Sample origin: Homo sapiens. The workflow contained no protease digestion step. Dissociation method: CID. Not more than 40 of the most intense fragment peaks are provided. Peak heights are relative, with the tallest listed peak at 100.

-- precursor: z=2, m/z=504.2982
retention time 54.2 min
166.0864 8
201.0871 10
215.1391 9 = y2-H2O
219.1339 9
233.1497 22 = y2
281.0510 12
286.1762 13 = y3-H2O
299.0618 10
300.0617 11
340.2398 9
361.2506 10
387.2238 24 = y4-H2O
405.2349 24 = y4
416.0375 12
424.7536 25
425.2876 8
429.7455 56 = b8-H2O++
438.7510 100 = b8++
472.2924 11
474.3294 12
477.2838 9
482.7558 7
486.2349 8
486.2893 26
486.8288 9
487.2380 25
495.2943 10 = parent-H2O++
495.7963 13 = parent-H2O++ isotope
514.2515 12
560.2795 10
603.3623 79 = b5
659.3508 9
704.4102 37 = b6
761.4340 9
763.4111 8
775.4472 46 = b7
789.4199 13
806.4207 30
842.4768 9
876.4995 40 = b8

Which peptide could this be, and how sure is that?
1. GRYLITATL (0.99)